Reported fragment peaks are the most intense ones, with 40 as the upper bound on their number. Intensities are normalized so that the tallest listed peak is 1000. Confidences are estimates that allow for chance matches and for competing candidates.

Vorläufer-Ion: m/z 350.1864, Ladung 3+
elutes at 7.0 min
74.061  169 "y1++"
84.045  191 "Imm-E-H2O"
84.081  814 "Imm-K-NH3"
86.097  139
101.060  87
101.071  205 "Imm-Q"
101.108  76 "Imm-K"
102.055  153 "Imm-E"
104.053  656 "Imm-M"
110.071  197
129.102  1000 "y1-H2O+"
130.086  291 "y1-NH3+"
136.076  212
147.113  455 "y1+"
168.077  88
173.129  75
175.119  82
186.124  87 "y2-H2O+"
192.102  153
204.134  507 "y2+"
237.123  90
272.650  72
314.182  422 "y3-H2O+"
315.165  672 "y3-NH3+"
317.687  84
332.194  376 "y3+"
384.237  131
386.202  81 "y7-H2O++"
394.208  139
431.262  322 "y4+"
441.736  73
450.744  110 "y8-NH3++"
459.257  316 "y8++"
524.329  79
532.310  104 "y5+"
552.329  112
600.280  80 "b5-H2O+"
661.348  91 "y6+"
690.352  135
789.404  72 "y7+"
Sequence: MKQETVQGK
Reliability: very high, 99%
Competing matches: n/a
Elemental formula: C43H77N13O15S | Monoisotopic mass: 1047.5383 Da | Error: -0.9 ppm | Observed mass: 1047.537 Da

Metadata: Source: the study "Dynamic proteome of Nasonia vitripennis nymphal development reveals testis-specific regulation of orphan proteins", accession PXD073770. The sample analysed here came from Nasonia vitripennis. Cleaved with trypsin. The mass spectrometer was Q Exactive HF.